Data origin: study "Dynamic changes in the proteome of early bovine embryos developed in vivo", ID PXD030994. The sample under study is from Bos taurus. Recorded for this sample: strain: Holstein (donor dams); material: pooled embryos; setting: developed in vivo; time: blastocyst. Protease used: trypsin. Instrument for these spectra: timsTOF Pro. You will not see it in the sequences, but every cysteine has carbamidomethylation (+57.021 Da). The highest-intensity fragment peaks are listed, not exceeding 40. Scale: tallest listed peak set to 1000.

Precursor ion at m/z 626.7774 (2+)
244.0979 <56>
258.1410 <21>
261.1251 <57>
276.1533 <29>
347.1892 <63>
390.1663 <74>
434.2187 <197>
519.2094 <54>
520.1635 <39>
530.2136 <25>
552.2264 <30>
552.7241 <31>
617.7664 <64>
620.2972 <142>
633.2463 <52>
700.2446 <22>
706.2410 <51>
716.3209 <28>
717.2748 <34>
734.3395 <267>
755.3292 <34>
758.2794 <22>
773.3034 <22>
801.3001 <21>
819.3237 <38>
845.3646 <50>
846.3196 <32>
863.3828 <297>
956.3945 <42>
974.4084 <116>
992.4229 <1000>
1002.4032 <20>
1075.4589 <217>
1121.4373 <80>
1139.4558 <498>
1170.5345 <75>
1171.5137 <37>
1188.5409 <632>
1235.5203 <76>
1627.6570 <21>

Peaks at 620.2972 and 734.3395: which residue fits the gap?
The separation is 114.0423, consistent with asparagine (N) at residue mass 114.0429.

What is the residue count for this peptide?
Residue count: 10.

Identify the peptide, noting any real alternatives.
LM[Oxidation]EENWSAEK - 0.99

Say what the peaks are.
y8 992.4229; y9 1139.4558; y7 863.3828; y6 734.3395; y9-CH4SO 1075.4589; y4 434.2187; y5 620.2972; y8-H2O 974.4084; y9-H2O 1121.4373; b3 390.1663; precursor-H2O++ 617.7664; y3 347.1892; b2 261.1251; b4 519.2094; b5 633.2463; y7-H2O 845.3646; int M[Oxidation]EEN 520.1635; b6 819.3237; b6-CH4SO 755.3292; y2 276.1533; y6-H2O 716.3209; y2-H2O 258.1410

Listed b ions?
b2, b3, b4, b5 and b6.

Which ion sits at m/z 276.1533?
For m/z 276.1533, the assignment is y2: the last 2 residues (EK), charge 1+.